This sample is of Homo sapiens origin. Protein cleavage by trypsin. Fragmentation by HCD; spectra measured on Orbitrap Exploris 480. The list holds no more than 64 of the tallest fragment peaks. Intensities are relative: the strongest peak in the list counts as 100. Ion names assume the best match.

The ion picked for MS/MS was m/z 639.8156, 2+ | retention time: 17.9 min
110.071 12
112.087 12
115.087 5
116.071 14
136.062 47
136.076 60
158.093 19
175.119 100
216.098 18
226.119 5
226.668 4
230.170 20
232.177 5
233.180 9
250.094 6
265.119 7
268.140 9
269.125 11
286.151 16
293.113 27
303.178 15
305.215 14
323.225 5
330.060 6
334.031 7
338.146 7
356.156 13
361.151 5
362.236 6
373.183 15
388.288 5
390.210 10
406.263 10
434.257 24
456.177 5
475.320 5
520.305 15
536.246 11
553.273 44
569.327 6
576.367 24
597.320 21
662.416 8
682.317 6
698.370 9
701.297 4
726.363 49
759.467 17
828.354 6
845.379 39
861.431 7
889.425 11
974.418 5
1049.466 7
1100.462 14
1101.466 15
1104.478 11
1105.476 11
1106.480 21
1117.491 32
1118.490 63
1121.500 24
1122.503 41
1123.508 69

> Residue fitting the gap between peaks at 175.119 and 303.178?
The gap is 128.059, which matches glutamine (Q), residue mass 128.059.

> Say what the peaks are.
175.119: y1 +R, 303.178: y2 +Q, 390.210: y3 +S, 553.273: y4 +Y, 682.317: y5 +E, 845.379: y6 +Y, 434.257: b1 +[TMTpro]-E, 597.320: b2 +Y, 726.363: b3 +E, 889.425: b4 +Y, 158.093: y1-NH3, 286.151: y2-NH3, 373.183: y3-NH3, 536.246: y4-NH3, 828.354: y6-NH3, 406.263: a1, 569.327: a2, 698.370: a3, 861.431: a4, 216.098: internal SQ, 265.119: internal YE-CO, 293.113: internal YE, 456.177: internal YEY, 112.087: imm R-NH3, 136.076: imm Y, 305.215: intact tag

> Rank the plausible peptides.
{"[TMTpro]-EYEYSQR": 0.99}

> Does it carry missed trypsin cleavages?
No, none.

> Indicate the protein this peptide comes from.
Splicing factor, proline- and glutamine-rich (SFPQ, P23246), residues 487 to 493.

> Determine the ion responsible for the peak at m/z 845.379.
Ion: y6. m/z: 845.379. Corresponds to the last 6 residues (YEYSQR), charge 1+.

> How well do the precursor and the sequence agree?
Error -3.6 ppm vs. calculated m/z 639.8179.